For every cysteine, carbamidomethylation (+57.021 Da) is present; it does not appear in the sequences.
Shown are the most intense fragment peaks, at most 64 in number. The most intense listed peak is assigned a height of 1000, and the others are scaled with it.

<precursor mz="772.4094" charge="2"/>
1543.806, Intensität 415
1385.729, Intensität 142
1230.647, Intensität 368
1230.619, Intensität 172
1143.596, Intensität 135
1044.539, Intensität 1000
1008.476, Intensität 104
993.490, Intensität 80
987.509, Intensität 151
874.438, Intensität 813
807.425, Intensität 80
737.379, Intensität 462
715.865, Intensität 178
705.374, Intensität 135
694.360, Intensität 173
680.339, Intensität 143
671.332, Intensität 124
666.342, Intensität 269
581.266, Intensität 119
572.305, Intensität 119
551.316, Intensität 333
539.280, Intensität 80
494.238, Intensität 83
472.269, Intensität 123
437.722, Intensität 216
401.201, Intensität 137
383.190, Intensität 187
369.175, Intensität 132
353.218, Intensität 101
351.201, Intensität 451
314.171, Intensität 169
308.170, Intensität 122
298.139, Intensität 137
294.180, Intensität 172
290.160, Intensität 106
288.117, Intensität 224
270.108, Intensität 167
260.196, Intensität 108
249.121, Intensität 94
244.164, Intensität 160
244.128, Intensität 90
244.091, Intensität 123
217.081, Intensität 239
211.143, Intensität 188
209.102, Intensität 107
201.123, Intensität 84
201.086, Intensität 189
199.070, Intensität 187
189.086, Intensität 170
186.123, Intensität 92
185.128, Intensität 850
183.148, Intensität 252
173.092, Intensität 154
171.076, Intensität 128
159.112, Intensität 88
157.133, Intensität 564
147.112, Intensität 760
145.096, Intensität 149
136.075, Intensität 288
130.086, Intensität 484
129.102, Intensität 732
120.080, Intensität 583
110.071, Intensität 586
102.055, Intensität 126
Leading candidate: IAQ[+0.9840]SVGLHADSIGFK - almost certain
Chemical formula: C69H110N18O22
Monoisotopic mass: 1542.8042 Da
Intensity explained: 79%
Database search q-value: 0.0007
Residues the ladder does not order: S11-I12
Fragment ions: 110.071 = imm(H), 120.080 = imm(F), 129.102 = y1-H2O, 130.086 = y1-NH3, 147.112 = y1, 157.133 = a2, 173.092 = int AQ[+0.9840]-CO, 185.128 = b2, 189.086 = int Q[+0.9840]S-CO, 199.070 = int Q[+0.9840]S-H2O, 201.086 = int AQ[+0.9840], 201.123 = int SI, 209.102 = int HA, 217.081 = int Q[+0.9840]S, 244.128 = int SVG, 270.108 = int AQ[+0.9840]S-H2O, 288.117 = int AQ[+0.9840]S, 294.180 = y2, 308.170 = int GLH, 314.171 = b3, 351.201 = y3, 383.190 = b4-H2O, 401.201 = b4, 437.722 = y8++, 539.280 = b6-H2O, 551.316 = y5, 572.305 = y11++, 666.342 = y6, 671.332 = y13-H2O++, 680.339 = y13++, 715.865 = y14++, 737.379 = y7, 807.425 = b8, 874.438 = y8, 987.509 = y9, 993.490 = b10, 1044.539 = y10, 1143.596 = y11, 1230.647 = y12, 1543.806 = precursor

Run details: The peptides result from digestion with trypsin. Instrument = Q Exactive. Fragment m/z values are singly charged equivalents where a charge could be assigned, and as recorded otherwise.